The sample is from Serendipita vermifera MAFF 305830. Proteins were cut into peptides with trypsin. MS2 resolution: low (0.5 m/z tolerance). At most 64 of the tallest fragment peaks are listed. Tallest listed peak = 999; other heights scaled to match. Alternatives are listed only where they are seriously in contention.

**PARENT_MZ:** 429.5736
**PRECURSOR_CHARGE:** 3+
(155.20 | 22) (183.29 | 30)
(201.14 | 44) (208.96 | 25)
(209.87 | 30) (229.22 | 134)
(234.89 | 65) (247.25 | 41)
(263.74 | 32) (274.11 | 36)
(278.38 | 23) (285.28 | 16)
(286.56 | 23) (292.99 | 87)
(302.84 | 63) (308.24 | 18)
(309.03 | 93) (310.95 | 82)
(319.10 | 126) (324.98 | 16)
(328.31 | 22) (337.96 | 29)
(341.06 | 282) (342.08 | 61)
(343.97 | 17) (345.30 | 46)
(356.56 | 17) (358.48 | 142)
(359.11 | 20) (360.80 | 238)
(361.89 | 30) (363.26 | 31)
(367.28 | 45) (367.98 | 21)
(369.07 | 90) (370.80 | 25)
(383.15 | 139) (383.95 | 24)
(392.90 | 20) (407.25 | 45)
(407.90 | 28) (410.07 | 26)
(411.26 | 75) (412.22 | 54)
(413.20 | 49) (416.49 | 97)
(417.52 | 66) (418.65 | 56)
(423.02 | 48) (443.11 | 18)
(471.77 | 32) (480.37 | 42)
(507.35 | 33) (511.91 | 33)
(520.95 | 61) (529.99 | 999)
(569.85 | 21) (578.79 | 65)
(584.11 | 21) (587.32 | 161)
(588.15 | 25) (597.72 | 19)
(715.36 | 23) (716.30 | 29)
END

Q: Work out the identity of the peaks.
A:
529.99  y10++
587.32  y11++
229.22  b2
416.49  y4
345.30  y3

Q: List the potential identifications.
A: LDVDKATQAAVR [0.99]

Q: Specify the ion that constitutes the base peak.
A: The ion at m/z 529.99 is y10++, corresponding to the last 10 residues (VDKATQAAVR), charge 2+.

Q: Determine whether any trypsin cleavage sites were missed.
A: 1 found, after K5.

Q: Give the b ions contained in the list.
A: b2.